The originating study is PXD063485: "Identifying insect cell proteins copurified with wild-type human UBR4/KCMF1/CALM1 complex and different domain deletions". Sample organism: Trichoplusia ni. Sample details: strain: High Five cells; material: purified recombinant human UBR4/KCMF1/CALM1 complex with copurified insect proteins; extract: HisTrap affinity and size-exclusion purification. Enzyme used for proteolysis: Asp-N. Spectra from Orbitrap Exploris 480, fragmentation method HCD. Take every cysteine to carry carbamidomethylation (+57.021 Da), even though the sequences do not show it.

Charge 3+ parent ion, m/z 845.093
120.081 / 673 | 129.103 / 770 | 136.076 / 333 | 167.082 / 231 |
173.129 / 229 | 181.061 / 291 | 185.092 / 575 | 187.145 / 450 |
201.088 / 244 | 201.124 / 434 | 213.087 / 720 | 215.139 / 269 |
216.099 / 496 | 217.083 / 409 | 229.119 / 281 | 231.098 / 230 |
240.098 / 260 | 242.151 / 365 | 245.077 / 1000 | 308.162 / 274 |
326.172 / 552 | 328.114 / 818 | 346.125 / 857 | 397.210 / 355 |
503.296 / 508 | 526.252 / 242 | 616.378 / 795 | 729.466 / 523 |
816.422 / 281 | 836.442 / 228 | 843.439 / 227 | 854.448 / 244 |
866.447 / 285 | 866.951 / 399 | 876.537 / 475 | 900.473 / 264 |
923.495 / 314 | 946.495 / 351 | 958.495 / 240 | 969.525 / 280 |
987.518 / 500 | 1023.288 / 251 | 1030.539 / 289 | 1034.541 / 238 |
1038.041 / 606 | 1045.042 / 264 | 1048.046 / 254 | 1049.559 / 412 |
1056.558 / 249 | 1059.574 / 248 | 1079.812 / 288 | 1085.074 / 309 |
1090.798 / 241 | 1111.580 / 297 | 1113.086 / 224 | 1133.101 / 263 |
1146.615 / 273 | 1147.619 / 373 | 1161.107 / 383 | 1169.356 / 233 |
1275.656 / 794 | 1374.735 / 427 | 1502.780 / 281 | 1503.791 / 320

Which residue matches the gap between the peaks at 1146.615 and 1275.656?
The match is glutamate (E): gap 129.041, residue mass 129.043.

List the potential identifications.
1. DETITELTQQVESLNSELEKAR [almost certain, 99%]

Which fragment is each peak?
503.296 → y4
616.378 → y5
946.495 → y8
1059.574 → y9
1146.615 → y10
1275.656 → y11
1374.735 → y12
1502.780 → y13
866.447 → y15++
987.518 → y17++
1038.041 → y18++
245.077 → b2
346.125 → b3
328.114 → b3-H2O
217.083 → a2
866.951 → y15++ iso1
1147.619 → y10 iso1
1503.791 → y13 iso1

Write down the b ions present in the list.
b2 and b3.

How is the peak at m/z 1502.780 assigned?
The m/z 1502.780 peak is y13, meaning the last 13 residues (QVESLNSELEKAR), charge 1+.

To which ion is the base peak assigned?
m/z 245.077 is due to b2, that is, the first 2 residues (DE), charge 1+.

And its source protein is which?
Nucleoprotein TPR (LOC113495827, A0A7E5VQQ7), residues 88 to 109.